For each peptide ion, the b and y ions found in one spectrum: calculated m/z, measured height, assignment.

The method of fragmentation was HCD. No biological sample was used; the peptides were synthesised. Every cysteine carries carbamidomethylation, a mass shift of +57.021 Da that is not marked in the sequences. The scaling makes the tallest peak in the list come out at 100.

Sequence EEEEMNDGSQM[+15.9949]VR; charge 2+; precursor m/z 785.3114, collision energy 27
175.119: 32% y1
259.092: 55% b2
274.187: 20% y2
388.135: 23% b3
421.223: 35% y3
517.178: 23% b4
549.281: 30% y4
656.269: 8% y11++
693.335: 62% y6
808.362: 54% y7
922.405: 100% y8
1053.445: 54% y9
1182.488: 27% y10
1311.530: 9% y11

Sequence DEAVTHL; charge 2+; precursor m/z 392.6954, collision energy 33
132.102: 4% y1
235.142: 4% y4++
245.077: 73% b2
269.161: 100% y2
270.661: 1% y5++
316.114: 8% b3
370.208: 66% y3
469.277: 19% y4
540.314: 34% y5

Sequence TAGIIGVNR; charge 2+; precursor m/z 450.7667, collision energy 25
173.092: 31% b2
175.119: 2% y1
230.114: 33% b3
279.672: 4% y5++
289.162: 3% y2
343.198: 28% b4
388.230: 4% y3
445.252: 55% y4
456.282: 6% b5
558.336: 100% y5
671.420: 8% y6
728.441: 82% y7
799.478: 6% y8